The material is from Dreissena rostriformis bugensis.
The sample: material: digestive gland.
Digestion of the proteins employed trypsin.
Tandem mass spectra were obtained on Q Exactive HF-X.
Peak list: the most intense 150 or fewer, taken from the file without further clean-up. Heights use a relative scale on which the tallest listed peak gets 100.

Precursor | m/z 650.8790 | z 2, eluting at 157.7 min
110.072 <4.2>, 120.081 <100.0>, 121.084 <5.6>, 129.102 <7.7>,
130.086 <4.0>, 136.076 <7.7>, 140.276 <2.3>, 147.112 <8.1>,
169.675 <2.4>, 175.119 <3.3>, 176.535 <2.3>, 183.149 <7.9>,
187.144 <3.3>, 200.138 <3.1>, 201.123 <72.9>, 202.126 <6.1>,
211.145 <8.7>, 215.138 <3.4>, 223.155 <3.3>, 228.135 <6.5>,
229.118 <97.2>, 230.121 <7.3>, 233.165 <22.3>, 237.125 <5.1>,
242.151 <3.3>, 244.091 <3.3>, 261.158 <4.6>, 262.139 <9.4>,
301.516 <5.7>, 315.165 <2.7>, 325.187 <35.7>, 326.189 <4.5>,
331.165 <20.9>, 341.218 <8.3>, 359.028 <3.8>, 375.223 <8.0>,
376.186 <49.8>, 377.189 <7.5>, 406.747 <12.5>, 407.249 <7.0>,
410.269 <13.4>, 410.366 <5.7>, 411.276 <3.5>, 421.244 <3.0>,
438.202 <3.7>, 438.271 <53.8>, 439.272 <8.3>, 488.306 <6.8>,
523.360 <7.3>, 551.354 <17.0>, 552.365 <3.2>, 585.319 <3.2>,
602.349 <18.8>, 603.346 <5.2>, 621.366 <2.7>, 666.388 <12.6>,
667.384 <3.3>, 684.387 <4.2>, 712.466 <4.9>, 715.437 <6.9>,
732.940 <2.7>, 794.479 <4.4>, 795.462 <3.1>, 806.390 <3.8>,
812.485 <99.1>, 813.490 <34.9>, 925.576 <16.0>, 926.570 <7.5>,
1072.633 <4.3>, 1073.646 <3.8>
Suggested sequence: DLFIPINLIDK
Confidence: 0.99
Competing matches: n/a
Modifications: none
Molecular formula: C62H101N13O17
Monoisotopic mass: 1299.7438 Da
Error: -0.3 ppm
Backbone bonds with an ion: 9 of 10
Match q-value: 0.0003
Source protein: CD109 antigen (DPMN_173336, A0A9D4E4W8)
Residues the ladder does not order: D1-L2
Annotated peaks: 147.112: y1, 262.139: y2, 375.223: y3, 488.306: y4, 602.349: y5, 715.437: y6, 812.485: y7, 406.747: y7^2+, 925.576: y8, 1072.633: y9, 229.118: b2, 376.186: b3, 129.102: y1-H2O, 130.086: y1-NH3, 585.319: y5-NH3, 794.479: y7-H2O, 795.462: y7-NH3, 201.123: a2, 183.149: int IP-CO, 200.138: int IN-CO, 211.145: int IP, 228.135: int IN, 233.165: int LF-CO, 261.158: int LF, 325.187: int PIN, 341.218: int INL, 438.271: int IPIN, 551.354: int PINLI, 120.081: imm. F, 121.084: imm. F M+1, 202.126: a2 M+1, 230.121: b2 M+1, 326.189: int PIN M+1, 377.189: b3 M+1, 407.249: y7^2+ M+1, 439.272: int IPIN M+1, 813.490: y7 M+1, 1073.646: y9 M+1